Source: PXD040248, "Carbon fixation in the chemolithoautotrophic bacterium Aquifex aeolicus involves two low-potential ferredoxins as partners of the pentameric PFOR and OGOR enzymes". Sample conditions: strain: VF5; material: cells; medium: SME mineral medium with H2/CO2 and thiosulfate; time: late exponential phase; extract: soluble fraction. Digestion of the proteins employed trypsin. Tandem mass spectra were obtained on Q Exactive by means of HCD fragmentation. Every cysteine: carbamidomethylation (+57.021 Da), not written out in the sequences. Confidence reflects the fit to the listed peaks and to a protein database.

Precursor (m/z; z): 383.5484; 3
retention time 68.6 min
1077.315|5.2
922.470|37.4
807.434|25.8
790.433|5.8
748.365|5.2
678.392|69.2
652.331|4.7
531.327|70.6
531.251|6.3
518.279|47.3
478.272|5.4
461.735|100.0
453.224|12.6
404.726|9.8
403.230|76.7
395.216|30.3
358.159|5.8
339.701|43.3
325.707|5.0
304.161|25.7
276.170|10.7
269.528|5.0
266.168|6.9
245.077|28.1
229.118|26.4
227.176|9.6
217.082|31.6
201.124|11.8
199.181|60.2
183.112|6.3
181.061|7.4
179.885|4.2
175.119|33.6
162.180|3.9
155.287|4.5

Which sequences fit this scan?
LIDEFKVER
Assignment confidence: very strong

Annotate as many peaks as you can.
175.119 y1, 199.181 a2, 201.124 int ID-CO, 217.082 int DE-CO, 227.176 b2, 229.118 int ID, 245.077 int DE, 266.168 y4^2+, 276.170 int FK, 304.161 y2, 339.701 y5^2+, 358.159 int IDE, 395.216 y6-H2O^2+, 403.230 y3, 453.224 y7-NH3^2+, 461.735 y7^2+, 518.279 y8^2+, 531.327 y4, 678.392 y5, 807.434 y6, 922.470 y7